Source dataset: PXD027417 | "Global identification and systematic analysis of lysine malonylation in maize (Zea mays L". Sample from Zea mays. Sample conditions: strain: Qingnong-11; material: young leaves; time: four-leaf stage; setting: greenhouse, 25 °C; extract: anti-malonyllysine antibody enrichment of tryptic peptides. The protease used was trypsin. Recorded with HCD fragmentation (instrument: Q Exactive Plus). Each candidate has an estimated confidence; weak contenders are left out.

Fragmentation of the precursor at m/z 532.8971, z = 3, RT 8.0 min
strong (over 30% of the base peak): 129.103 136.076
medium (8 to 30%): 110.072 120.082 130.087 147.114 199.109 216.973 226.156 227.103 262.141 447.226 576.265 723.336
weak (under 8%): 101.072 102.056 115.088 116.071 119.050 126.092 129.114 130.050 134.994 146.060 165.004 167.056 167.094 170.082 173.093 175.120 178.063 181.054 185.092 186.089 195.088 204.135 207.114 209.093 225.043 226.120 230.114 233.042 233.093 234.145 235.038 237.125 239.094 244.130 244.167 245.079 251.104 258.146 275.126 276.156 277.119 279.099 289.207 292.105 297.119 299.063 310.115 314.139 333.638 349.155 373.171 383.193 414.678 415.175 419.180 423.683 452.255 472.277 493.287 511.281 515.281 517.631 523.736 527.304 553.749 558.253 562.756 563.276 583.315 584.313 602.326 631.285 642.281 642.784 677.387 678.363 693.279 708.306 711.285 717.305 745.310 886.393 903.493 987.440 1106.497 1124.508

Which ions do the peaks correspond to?
147.114 is y1 +K, 262.141 is y2 +D, 447.226 is y4 +GQ, 576.265 is y5 +E, 723.336 is y6 +F, 886.393 is y7 +Y, 987.440 is y8 +T, 1124.508 is y9 +H, 562.756 is y9++, 631.285 is y10++ +H, 717.305 is y12++ +DG, 279.099 is b2 +YD, 711.285 is b6, 129.103 is y1-H2O, 130.087 is y1-NH3, 244.130 is y2-H2O, 373.171 is y3-NH3, 558.253 is y5-H2O, 1106.497 is y9-H2O, 553.749 is y9-H2O++, 708.306 is y12-H2O++, 693.279 is b6-H2O, 251.104 is a2, 167.094 is int(GH-CO), 186.089 is int(GQ), 195.088 is int(GH), 275.126 is int(HH), 277.119 is int(FE), 310.115 is int(DGH), 101.072 is imm(Q), 102.056 is imm(E), 110.072 is imm(H), 120.082 is imm(F), 136.076 is imm(Y)

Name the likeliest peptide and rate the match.
YDGHHTYFEGQDK (confidence 0.99)

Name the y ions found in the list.
y1, y2, y4, y5, y6, y7, y8, y9, y10 and y12.

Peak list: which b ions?
b2 and b6.

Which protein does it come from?
Photosynthetic NDH subunit of subcomplex B 5 chloroplastic (LOC100274305, B4G054), residues 98 to 110.

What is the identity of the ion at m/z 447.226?
m/z 447.226 is identified as y4, representing the last 4 residues (GQDK), charge 1+.